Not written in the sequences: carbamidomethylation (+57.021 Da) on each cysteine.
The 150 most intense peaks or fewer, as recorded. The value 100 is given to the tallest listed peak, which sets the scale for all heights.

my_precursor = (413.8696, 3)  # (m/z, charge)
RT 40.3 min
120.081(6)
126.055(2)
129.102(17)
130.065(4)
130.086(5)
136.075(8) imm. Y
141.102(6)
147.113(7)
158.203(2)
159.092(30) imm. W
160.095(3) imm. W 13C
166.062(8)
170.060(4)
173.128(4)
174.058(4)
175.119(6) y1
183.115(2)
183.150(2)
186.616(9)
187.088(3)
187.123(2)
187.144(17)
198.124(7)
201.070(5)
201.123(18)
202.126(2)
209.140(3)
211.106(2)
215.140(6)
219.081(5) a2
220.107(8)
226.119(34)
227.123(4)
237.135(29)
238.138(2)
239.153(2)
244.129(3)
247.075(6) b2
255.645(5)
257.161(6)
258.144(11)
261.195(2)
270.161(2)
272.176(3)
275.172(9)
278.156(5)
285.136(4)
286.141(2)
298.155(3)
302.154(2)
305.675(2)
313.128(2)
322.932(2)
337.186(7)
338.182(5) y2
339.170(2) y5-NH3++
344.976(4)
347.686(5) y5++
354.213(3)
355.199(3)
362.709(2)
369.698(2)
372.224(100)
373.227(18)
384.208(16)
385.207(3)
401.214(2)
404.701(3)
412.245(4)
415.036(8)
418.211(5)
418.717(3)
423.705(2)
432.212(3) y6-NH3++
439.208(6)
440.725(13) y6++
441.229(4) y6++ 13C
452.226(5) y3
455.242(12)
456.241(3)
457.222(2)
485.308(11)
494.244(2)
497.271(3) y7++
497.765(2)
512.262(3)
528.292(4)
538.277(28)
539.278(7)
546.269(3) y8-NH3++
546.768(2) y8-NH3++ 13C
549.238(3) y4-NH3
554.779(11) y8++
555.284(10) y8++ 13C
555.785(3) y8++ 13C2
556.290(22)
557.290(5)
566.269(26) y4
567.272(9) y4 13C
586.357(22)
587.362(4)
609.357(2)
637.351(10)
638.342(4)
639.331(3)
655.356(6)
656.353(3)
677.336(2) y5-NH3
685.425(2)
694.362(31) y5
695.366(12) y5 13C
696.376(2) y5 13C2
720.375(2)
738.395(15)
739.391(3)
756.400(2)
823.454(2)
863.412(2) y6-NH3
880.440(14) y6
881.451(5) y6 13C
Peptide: MDLWKNNYR
Posterior probability: 99%
Modifications: none
Formula: C55H82N16O15S
Monoisotopic mass: 1238.5866 Da
Matched intensity: 26%
Backbone bonds with an ion: 8 of 8
Source protein: C-type lectin domain-containing protein (LOC127366840, A0A8C4DX03)
Protein positions: 45-53
Taxon: Dicentrarchus labrax
Precursor neutral mass: 1238.587 Da
Likely co-fragmented peptide: VHFATVTLPQK/3 at m/z 414.24, with y1 147.113, b2 237.135, y2 275.172, y3 372.224, b4 455.242, y4 485.308, b5 556.290, y5 586.357, b6 655.356, y6 685.425, b7 756.400

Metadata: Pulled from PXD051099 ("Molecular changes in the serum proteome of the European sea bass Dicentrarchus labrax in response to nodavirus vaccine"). Origin (species): Dicentrarchus labrax. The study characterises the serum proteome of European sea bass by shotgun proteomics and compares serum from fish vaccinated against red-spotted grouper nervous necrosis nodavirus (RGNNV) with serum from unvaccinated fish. The proteins had been digested by trypsin. Spectra from Orbitrap Exploris 480.